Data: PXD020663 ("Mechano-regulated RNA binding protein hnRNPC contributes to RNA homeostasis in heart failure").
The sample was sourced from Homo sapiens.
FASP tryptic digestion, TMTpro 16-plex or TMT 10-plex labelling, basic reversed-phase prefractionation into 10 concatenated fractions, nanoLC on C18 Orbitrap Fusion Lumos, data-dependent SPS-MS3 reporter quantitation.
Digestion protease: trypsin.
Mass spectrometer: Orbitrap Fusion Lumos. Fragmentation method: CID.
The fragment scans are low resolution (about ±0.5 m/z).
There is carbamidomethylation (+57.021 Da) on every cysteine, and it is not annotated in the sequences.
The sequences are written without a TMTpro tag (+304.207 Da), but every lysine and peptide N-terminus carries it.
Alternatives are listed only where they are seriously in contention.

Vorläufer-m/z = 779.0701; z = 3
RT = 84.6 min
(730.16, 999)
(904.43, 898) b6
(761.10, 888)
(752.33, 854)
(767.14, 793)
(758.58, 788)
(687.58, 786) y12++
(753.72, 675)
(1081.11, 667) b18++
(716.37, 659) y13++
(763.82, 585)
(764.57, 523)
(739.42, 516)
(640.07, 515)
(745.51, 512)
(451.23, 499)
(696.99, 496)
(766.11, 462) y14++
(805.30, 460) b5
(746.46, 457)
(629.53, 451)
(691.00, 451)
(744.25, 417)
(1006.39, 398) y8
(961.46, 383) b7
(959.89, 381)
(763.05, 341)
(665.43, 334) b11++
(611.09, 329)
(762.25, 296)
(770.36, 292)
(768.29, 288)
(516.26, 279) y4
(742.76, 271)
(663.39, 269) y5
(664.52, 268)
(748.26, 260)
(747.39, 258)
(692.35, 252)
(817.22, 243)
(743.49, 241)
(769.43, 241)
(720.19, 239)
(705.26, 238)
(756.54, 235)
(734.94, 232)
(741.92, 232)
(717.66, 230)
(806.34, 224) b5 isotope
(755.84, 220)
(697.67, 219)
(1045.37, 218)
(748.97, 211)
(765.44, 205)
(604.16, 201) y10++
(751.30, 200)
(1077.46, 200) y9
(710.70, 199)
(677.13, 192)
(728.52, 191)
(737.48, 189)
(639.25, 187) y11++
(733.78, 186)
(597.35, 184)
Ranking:
#1 CAP[Oxidation]GVVGPAEADIDFDIIR, probability 70%